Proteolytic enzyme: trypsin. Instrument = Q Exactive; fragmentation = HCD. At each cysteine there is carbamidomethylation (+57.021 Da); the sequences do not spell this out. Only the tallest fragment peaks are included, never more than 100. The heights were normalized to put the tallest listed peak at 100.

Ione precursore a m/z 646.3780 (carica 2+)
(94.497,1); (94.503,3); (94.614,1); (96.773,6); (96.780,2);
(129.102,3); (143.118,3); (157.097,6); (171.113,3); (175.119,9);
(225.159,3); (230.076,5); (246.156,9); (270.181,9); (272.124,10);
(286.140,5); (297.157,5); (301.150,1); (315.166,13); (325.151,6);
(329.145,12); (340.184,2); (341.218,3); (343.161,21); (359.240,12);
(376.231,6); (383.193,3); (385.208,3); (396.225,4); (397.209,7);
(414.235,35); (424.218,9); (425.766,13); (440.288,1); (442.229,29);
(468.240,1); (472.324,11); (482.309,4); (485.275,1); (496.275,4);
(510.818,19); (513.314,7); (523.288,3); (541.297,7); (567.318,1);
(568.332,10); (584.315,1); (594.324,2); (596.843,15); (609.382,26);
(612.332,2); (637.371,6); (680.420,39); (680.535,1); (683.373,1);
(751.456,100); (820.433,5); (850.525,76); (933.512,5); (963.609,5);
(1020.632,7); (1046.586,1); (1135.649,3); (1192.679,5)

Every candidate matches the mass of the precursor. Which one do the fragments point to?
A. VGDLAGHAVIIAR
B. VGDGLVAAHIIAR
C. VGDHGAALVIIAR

VGDGLVAAHIIAR (B). Matches (b and y ions) = 16 for A, 27 for B and 15 for C.

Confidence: confident, 99%
Ions assigned: a2 (129.102), internal GL-CO (143.118), b2 (157.097), internal GL (171.113), y1 (175.119), internal GDG (230.076), y2 (246.156), internal GLV (270.181), b3 (272.124), internal DGL (286.140), a4 (301.150), b4 (329.145), internal GLVA (341.218), internal GDGL (343.161), y3 (359.240), y7^2+ (376.231), internal DGLV (385.208), a5 (414.235), b5-H2O (424.218), y8^2+ (425.766), b5 (442.229), y4 (472.324), y9^2+ (482.309), y10^2+ (510.818), b6-H2O (523.288), b6 (541.297), y11^2+ (568.332), b7-H2O (594.324), y12^2+ (596.843), y5 (609.382), b7 (612.332), precursor-H2O^2+ (637.371), y6 (680.420), b8 (683.373), y7 (751.456), b9 (820.433), y8 (850.525), b10 (933.512), y9 (963.609), y10 (1020.632), y11 (1135.649), y12 (1192.679)